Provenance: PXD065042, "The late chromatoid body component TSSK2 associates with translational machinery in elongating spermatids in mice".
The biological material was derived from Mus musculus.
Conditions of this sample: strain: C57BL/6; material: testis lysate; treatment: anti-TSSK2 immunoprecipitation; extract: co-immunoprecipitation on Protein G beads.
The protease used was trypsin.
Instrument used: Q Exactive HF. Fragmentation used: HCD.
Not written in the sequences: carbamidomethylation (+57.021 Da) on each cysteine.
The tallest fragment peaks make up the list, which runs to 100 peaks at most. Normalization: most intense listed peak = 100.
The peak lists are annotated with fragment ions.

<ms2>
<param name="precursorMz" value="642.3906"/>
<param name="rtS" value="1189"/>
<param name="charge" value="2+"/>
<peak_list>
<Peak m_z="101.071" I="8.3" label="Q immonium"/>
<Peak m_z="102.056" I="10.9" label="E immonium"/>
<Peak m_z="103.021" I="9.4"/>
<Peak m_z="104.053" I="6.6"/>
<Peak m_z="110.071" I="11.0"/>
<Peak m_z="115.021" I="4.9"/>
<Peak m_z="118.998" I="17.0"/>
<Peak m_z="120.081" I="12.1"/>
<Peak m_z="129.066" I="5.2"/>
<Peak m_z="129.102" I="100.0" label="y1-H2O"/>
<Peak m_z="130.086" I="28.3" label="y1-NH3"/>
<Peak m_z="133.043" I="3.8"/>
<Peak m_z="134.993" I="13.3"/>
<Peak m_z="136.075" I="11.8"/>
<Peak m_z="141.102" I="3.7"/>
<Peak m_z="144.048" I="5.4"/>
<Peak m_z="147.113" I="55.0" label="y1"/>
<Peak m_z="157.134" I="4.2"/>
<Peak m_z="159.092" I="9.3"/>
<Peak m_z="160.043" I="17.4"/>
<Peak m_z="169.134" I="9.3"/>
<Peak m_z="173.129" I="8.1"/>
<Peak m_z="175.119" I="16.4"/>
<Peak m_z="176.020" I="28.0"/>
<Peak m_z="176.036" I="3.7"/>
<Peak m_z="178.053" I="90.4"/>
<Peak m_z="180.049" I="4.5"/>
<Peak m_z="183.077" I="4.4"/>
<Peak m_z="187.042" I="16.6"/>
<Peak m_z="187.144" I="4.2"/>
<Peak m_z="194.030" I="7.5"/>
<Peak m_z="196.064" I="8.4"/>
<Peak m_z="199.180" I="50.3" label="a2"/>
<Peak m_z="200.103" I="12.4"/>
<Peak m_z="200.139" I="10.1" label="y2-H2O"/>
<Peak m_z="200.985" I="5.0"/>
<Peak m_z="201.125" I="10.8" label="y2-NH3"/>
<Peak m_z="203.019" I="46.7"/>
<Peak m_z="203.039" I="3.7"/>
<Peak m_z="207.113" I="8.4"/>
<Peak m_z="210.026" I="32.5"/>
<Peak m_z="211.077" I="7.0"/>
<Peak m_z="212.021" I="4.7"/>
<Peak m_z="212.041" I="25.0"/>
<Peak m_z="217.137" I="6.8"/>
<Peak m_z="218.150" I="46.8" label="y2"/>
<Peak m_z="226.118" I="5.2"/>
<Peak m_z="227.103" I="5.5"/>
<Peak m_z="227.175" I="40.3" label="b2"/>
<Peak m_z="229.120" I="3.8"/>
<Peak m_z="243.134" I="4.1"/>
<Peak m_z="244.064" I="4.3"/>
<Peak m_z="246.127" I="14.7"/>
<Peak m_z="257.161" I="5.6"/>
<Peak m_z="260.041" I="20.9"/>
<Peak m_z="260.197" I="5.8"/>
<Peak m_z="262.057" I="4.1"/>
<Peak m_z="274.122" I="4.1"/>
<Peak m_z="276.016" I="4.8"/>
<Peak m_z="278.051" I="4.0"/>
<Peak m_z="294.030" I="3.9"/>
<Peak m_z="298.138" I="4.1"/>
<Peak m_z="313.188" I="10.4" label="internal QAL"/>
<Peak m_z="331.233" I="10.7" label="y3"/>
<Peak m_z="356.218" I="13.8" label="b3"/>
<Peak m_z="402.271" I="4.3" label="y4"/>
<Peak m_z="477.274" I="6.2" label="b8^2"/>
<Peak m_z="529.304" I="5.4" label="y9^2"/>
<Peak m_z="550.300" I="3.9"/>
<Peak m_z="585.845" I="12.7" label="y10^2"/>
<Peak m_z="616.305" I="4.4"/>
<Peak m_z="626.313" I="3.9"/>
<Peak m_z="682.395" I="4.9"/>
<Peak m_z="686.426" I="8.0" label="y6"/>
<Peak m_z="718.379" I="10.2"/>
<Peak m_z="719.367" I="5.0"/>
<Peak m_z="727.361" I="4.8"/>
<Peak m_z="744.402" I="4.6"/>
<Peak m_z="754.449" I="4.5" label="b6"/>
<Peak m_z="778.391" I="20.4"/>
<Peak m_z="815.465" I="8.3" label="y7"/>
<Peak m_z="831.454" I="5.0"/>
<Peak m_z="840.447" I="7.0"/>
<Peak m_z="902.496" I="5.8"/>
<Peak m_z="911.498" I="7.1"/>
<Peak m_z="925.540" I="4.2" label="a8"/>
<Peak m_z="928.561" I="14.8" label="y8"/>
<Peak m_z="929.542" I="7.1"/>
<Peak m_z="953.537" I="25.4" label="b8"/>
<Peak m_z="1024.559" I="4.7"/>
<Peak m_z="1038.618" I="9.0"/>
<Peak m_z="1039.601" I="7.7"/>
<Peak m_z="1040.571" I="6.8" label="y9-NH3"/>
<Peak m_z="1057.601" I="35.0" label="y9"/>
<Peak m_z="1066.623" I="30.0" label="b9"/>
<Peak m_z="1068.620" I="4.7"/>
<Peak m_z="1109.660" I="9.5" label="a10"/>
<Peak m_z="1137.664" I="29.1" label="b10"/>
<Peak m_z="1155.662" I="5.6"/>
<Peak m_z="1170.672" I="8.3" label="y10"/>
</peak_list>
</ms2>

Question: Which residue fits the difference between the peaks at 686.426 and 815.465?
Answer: Taking the difference yields 129.039, in agreement with glutamate (E), residue mass 129.043.

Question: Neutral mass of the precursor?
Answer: M = (m/z − 1.00728) × 2 = 1282.767 Da.

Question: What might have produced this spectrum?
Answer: ILELERQALAK
Confidence: 0.99

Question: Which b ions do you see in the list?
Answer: b2, b3, b6, b8, b9 and b10.